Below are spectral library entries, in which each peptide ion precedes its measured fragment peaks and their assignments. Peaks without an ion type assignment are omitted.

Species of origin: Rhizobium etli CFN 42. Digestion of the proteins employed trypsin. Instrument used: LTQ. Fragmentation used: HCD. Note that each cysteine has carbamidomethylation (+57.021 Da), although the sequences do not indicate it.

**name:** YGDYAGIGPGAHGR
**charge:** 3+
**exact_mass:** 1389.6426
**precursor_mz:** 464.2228
      m/z Intensity       Ion
-----------------------------
  136.076     100.0     Imm-Y
  651.334      76.7        y7
  326.171      41.3     y7^2+
  594.312      40.2        y6
  297.660      32.4     y6^2+
  336.120      28.1        b3
  821.440      22.5        y9
  497.259      22.0        y5
  175.119      14.7        y1
  369.200      12.9        y3
  221.093      11.5        b2
  251.103      11.2 internal DY-CO
  892.477      10.1       y10
  407.157       8.7 internal GDYA
  232.141       8.6        y2
  193.098       8.2        a2
  411.223       7.9     y9^2+
  764.418       6.9        y8
  446.742       6.6    y10^2+
  292.130       6.6 internal YAG
  440.238       5.8        y4
  235.108       5.6 internal YA
  627.243       4.9        b6
  279.098       4.6 internal DY
  207.113       4.3 internal YA-CO
  382.712       4.0     y8^2+
  634.310       3.2    y7-NH3
$$$$
P(correct): 0.99

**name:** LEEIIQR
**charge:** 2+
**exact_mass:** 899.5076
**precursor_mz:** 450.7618
      m/z Intensity       Ion
-----------------------------
  658.389     100.0        y5
  215.140      59.6        a2
  787.432      44.4        y6
  243.135      36.6        b2
  416.263      26.4        y3
  529.348      25.8        y4
  175.119      13.6        y1
  303.178      12.3        y2
  372.177      11.6        b3
  769.422       7.9    y6-H2O
  640.381       7.8    y5-H2O
  286.152       7.5    y2-NH3
  399.237       3.6    y3-NH3
  259.093       3.0 internal EE
  242.151       2.6 internal IQ
  354.167       1.6    b3-H2O
  158.092       1.3    y1-NH3
  241.082       1.3 internal EE-H2O
  485.261       1.0        b4
$$$$
P(correct): 0.99

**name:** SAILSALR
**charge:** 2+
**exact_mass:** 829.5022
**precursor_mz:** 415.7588
      m/z Intensity       Ion
-----------------------------
  559.358     100.0        y5
  446.273      80.3        y4
  175.119      69.1        y1
  672.442      38.8        y6
  131.082      29.3        a2
  159.077      18.9        b2
  272.160      15.3        b3
  359.241      14.1        y3
  271.177      13.3    y2-NH3
  158.093      10.7    y1-NH3
  254.151       7.1    b3-H2O
  288.203       7.0        y2
  541.347       6.2    y5-H2O
$$$$
P(correct): 0.99

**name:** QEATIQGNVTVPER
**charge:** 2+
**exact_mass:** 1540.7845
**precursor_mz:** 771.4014
      m/z Intensity       Ion
-----------------------------
  999.524     100.0        y9
  401.215      89.2        y3
  871.465      81.9        y8
  762.396      45.0 parent-H2O^2+
 1284.694      38.6       y12
 1112.609      36.2       y10
 1213.657      33.4       y11
  601.332      24.6        y5
  175.120      24.1        y1
  258.109      23.3        b2
  982.499      20.1    y9-NH3
  413.166      19.0    b4-NH3
  412.184      18.5    b4-H2O
  329.146      17.8        b3
  240.099      13.3    b2-H2O
  230.114      13.2        a2
  500.285      13.2        y4
  814.445      11.3        y7
  700.401      10.4        y6
  311.136      10.0    b3-H2O
  384.188       9.9    y3-NH3
  312.120       9.8    b3-NH3
  525.268       9.5    b5-H2O
  430.195       9.3        b4
  241.083       8.3    b2-NH3
  653.327       6.1    b6-H2O
  981.515       5.7    y9-H2O
  924.445       5.3    b9-NH3
  242.150       5.2 internal IQ
  526.250       4.5    b5-NH3
  491.261       4.1 y9-H2O^2+
 1024.510       3.9   b10-H2O
 1123.572       3.6   b11-H2O
  543.279       3.2        b5
$$$$
P(correct): 0.99